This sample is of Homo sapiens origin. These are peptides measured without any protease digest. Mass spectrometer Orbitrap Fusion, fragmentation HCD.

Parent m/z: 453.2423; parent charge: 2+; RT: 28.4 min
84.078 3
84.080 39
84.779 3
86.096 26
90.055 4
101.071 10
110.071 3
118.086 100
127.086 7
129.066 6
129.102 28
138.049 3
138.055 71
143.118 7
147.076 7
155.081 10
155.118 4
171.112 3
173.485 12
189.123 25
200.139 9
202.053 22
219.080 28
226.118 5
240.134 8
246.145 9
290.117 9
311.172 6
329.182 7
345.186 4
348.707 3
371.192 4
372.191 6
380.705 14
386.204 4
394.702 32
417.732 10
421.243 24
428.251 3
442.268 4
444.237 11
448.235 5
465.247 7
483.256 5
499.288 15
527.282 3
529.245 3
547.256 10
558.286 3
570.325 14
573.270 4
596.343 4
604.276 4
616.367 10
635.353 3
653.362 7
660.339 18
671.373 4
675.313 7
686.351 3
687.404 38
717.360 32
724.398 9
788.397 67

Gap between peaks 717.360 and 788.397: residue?
Delta = 71.037; match: alanine (A) (residue mass 71.037).

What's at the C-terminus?
V = valine.

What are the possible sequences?
AM(ox)AKEIGAV
Assignment confidence: 0.99

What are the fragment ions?
118.086 [y1 +V], 189.123 [y2 +A], 246.145 [y3 +G], 616.367 [y6 +KEI], 687.404 [y7 +A], 219.080 [b2 +AM(ox)], 290.117 [b3 +A], 547.256 [b5 +KE], 660.339 [b6 +I], 717.360 [b7 +G], 788.397 [b8 +A], 394.702 [b8++], 171.112 [y2-H2O], 155.081 [b2-CH4SO], 226.118 [b3-CH4SO], 483.256 [b5-CH4SO], 529.245 [b5-H2O], 596.343 [b6-CH4SO], 653.362 [b7-CH4SO], 724.398 [b8-CH4SO], 421.243 [prec-CH4SO++], 444.237 [prec-H2O++], 101.071 [internal GA-CO], 129.066 [internal GA], 200.139 [internal AK], 311.172 [internal AKE-H2O], 329.182 [internal AKE], 371.192 [internal EIGA], 428.251 [internal KEIG], 442.268 [internal AKEI], 84.080 [imm. K-NH3], 86.096 [imm. L/I]

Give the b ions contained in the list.
b2, b3, b5, b6, b7 and b8.

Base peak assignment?
m/z 118.086 is identified as y1, representing the last residue (V), charge 1+.

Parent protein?
Ras-related C3 botulinum toxin substrate 1 (RAC1, P63000), residues 144 to 152.